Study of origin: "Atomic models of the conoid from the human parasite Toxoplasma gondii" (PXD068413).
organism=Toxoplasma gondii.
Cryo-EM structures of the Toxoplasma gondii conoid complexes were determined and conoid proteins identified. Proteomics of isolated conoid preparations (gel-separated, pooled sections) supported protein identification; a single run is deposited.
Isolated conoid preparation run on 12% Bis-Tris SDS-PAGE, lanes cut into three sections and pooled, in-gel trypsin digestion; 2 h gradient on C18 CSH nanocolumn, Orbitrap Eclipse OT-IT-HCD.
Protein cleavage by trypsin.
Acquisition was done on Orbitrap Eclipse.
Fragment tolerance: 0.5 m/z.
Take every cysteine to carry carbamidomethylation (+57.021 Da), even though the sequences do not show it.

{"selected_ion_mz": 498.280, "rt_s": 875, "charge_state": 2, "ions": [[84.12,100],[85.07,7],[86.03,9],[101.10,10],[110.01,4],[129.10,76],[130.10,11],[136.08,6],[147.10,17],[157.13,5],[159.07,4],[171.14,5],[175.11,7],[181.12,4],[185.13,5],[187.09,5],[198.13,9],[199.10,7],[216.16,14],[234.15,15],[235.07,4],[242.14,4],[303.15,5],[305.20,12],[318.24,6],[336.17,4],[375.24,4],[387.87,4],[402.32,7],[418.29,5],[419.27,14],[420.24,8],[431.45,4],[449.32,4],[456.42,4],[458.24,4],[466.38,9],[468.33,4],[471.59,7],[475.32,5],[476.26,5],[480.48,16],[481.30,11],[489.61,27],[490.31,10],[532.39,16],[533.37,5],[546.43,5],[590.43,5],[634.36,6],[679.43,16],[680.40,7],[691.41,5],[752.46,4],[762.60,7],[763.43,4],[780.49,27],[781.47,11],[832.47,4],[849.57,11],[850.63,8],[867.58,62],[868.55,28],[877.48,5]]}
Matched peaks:
m/z 86.03: Imm-L/I
m/z 101.10: a1
m/z 129.10: y1-18
m/z 147.10: y1
m/z 198.13: b2-18
m/z 216.16: b2
m/z 234.15: y2
m/z 305.20: y3
m/z 402.32: y4-17
m/z 419.27: y4
m/z 489.61: precursor-18(2+)
m/z 532.39: y5
m/z 533.37: y5 13C
m/z 679.43: y6
m/z 680.40: y6 13C
m/z 691.41: b6
m/z 780.49: y7
m/z 781.47: y7 13C
m/z 832.47: b8-17
m/z 849.57: b8
m/z 867.58: y8
m/z 868.55: y8 13C
Putative IDs:
1) KSTFLNASK (high, 99%)
Modified residues: none
Molecular formula: C44H74N12O14
Calculated mass: 994.5447 Da
Cleavages seen: 8 of 8
From protein: Rab11b (TGME49_320480, A0A125YTY7)
Protein positions: 97-105
Neutral mass: 994.545 Da